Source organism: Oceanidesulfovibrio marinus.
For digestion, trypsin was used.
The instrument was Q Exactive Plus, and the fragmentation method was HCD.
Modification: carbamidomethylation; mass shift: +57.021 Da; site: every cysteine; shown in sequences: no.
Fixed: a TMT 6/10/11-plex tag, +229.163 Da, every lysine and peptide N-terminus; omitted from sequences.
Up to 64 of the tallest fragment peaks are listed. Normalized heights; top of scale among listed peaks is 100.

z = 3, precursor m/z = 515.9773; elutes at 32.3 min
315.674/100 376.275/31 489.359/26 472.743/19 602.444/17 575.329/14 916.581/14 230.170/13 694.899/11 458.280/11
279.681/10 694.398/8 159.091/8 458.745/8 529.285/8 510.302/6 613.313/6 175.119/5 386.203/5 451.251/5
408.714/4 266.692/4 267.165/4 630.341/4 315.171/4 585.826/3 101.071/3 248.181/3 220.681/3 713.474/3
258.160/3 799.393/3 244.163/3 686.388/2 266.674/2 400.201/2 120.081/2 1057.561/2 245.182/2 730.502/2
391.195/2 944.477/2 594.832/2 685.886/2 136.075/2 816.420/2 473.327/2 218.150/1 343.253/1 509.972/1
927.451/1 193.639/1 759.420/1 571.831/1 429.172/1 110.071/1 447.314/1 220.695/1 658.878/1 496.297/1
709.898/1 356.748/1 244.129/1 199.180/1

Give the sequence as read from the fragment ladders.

The 3+ precursor ion, m/z 515.9773, has neutral mass 1544.910 Da.

y ions in order from the C-terminus, measured from water plus a proton (19.018):
y1 376.275: +357.257 = K(+229.16)
y2 489.359: +113.084 = L/I
y3 602.444: +113.085 = L/I
y4 730.502: +128.058 = Q
y5 916.581: +186.079 = W
Subtract the last y ion from the whole peptide (MH+): 629.34 = an unresolved gap

The b series is read from the N-terminus and starts from a proton (1.007):
b? 630.341: +629.334 = an unresolved gap
b? 816.420: +186.079 = W
b? 944.477: +128.057 = Q
b? 1057.561: +113.084 = L/I
Delta (MH+ - H2O - last b): 470.35 = a gap that could be K(+229.16) + L/I

From these steps alone: [629.334 Da]WQLLK. Read L as L or I.

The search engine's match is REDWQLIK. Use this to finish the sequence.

- (tmt)-RED: calculated 629.334, observed 629.334
Peptide mass: 1544.908 Da (calculated).

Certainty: 99%
Annotation: 101.071 is imm. Q, 159.091 is imm. W, 193.639 is b1 2+, 230.170 is intact tag, 245.182 is y2 2+, 258.160 is b2 2+, 315.674 is b3 2+, 376.275 is y1, 400.201 is b4-NH3 2+, 408.714 is b4 2+, 472.743 is b5 2+, 489.359 is y2, 509.972 is precursor-H2O 3+, 510.302 is precursor-NH3 3+, 529.285 is b6 2+, 585.826 is b7 2+, 602.444 is y3, 613.313 is b3-NH3, 630.341 is b3, 713.474 is y4-NH3, 730.502 is y4, 799.393 is b4-NH3, 816.420 is b4, 916.581 is y5, 927.451 is b5-NH3, 944.477 is b5, 1057.561 is b6